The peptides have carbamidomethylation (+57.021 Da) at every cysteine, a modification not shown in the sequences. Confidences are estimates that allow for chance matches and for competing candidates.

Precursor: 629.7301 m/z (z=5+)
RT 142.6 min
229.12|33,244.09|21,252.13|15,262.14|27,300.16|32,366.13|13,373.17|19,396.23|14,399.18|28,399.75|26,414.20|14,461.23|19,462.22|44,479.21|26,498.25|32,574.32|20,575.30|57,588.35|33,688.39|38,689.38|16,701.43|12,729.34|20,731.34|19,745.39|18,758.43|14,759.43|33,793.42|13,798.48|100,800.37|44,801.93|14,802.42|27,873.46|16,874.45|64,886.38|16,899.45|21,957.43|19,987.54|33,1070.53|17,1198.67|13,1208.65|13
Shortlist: {"KVGGEDGQDAIENFYLIPTAEVPLTNVVR": "90%"}
PTMs: none | Molecular formula: C140H222N36O46 | Monoisotopic mass: 3143.6139 Da | Precursor mass error: +0.1 ppm | Intensity explained: 33% | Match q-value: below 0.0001 | Protein match: Serine--tRNA ligase (serS, Q1LQJ5) | Position in protein: 222-250 | Measured neutral mass: 3143.614 Da | Residues whose order the peaks leave open: K1-D9, E12-P18, T19-V22, T25-R29
Peak assignments: internal-GGE at 244.09; internal-DAI at 300.16; y7++ at 399.75; b10++ at 479.21; internal-PTAEV at 498.25; y5 at 588.35; y6 at 701.43; y7 at 798.48; b9 at 886.38; b10 at 957.43; b11 at 1070.53; y11 at 1198.67
Probable co-eluting peptide: VADQISDAVLDAILAQDK, 3+, precursor 629.00. Ions: y2 at 262.14; b4 at 414.20; y5 at 574.32; b7 at 729.34; b9 at 899.45

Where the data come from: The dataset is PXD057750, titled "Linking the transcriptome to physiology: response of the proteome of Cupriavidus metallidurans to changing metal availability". Biological source: Cupriavidus metallidurans CH34. The sample: medium: Tris-buffered mineral salt medium with sodium gluconate. For digestion, trypsin was used. MS instrument: Orbitrap Exploris 480 | fragmentation: HCD.